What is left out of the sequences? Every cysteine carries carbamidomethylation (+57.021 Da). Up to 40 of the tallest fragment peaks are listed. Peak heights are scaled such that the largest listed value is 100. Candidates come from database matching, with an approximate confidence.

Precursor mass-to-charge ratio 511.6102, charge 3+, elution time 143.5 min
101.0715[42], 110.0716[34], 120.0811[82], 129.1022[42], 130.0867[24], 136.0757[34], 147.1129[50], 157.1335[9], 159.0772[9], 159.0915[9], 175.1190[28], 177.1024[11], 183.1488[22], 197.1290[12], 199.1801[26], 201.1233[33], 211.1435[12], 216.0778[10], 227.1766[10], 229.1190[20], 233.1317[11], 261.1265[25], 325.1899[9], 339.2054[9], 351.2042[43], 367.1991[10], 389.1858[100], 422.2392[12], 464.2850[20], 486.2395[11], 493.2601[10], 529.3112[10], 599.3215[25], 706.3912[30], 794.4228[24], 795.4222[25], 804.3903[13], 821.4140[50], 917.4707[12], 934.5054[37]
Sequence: M[Oxidation]LQPLLDNQIGFK
Estimated probability: 0.99
PTMs: oxidation on M1; Theoretical neutral mass: 1531.8069 Da; Share of listed intensity explained: 78%; Precursor neutral mass: 1531.809 Da
Peaks accounted for: y1 (147.11), y3 (351.20), y4 (464.29), y6 (706.39), y7 (821.41), y8 (934.51), b2 (261.13), b3 (389.19), b4 (486.24), b5 (599.32), y1-H2O (129.10), y1-NH3 (130.09), y7-NH3 (804.39), y8-NH3 (917.47), b2-CH4SO (197.13), b3-CH4SO (325.19), b4-CH4SO (422.24), a2 (233.13), int. PL-CO (183.15), int. LL-CO (199.18), int. LD-CO (201.12), int. PL (211.14), int. LL (227.18), int. LD (229.12), int. LQP (339.21), Imm-Q (101.07), Imm-F (120.08)

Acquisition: Conditions of this sample: organism: Gallus gallus; fraction: high-pH fraction 7. The protease used was trypsin. MS instrument: Q Exactive | fragmentation: HCD.